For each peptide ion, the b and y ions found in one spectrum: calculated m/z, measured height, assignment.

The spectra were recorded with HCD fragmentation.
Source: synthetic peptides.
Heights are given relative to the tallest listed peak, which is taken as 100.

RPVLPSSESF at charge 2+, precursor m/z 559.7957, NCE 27
953.505 44 "b9+"
866.473 100 "b8+"
766.362 3 "y7+"
737.430 25 "b7+"
653.278 21 "y6+"
650.398 21 "b6+"
563.366 2 "b5+"
477.256 17 "b9++"
469.193 1 "y4+"
466.314 53 "b4+"
433.740 11 "b8++"
382.161 2 "y3+"
369.219 1 "b7++"
353.230 7 "b3+"
325.703 1 "b6++"
282.187 2 "b5++"
254.161 3 "b2+"
253.118 65 "y2+"
166.086 46 "y1+"

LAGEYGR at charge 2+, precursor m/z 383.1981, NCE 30
652.305 70 "y6+"
581.268 100 "y5+"
524.246 4 "y4+"
395.204 25 "y3+"
242.150 3 "b3+"
232.140 5 "y2+"
185.128 20 "b2+"
175.119 20 "y1+"

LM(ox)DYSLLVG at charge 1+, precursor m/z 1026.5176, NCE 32
852.417 12 "b7+"
739.333 43 "b6+"
626.249 25 "b5+"
539.217 25 "b4+"
376.154 100 "b3+"
261.127 29 "b2+"

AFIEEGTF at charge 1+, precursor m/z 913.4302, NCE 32
748.351 3 "b7+"
647.304 4 "b6+"
590.282 6 "b5+"
582.241 4 "y5+"
461.239 29 "b4+"
453.198 5 "y4+"
332.197 51 "b3+"
324.155 5 "y3+"
267.134 18 "y2+"
219.113 100 "b2+"
166.086 14 "y1+"

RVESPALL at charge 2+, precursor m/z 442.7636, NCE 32
753.425 24 "b7+"
640.341 100 "b6+"
569.304 2 "b5+"
472.251 20 "b4+"
385.219 5 "b3+"
285.156 2 "b5++"
245.186 9 "y2+"
132.102 20 "y1+"

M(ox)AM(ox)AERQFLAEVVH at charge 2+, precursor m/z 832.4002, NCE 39
1310.587 2 "b11+"
1181.544 1 "b10+"
997.423 3 "b8+"
850.355 2 "b7+"
555.757 2 "b9++"
499.215 5 "b8++"
483.256 1 "y4+"
425.681 4 "b7++"
366.115 2 "b3+"
354.214 2 "y3+"
255.145 20 "y2+"
219.080 3 "b2+"
156.077 100 "y1+"

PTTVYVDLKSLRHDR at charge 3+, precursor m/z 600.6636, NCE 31
851.965 67 "y14++"
813.436 4 "b14++"
801.442 100 "y13++"
750.918 35 "y12++"
701.383 92 "y11++"
619.852 24 "y10++"
570.318 14 "y9++"
562.287 4 "b5+"
512.804 35 "y8++"
427.205 2 "y3+"
399.224 6 "b4+"
300.155 12 "b3+"
199.108 22 "b2+"
175.119 37 "y1+"

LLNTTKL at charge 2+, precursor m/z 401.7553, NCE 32
689.419 47 "y6+"
671.409 6 "b6+"
576.335 93 "y5+"
462.292 30 "y4+"
361.245 46 "y3+"
260.197 100 "y2+"
227.175 50 "b2+"
132.102 23 "y1+"

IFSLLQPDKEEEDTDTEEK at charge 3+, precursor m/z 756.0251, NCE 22
1564.650 3 "y13+"
1224.475 1 "y10+"
1171.636 1 "b10+"
1095.432 3 "y9+"
1076.992 18 "y18++"
1003.458 100 "y17++"
966.390 8 "y8+"
959.942 12 "y16++"
903.400 27 "y15++"
846.858 15 "y14++"
837.347 8 "y7+"
782.828 54 "y13++"
772.878 2 "b13++"
722.320 5 "y6+"
715.364 3 "b12++"
702.419 8 "b6+"
676.789 2 "y11++"
650.843 4 "b11++"
621.273 3 "y5+"
586.322 2 "b10++"
574.360 7 "b5+"
506.246 4 "y4+"
461.276 9 "b4+"
348.192 11 "b3+"
276.155 3 "y2+"
261.160 27 "b2+"
147.113 1 "y1+"

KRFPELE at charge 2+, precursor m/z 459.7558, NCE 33
790.409 8 "y6+"
771.451 18 "b6+"
658.367 100 "b5+"
529.325 4 "b4+"
487.240 4 "y4+"
432.272 4 "b3+"
386.229 15 "b6++"
329.687 18 "b5++"
285.203 5 "b2+"
261.145 25 "y2+"
148.060 52 "y1+"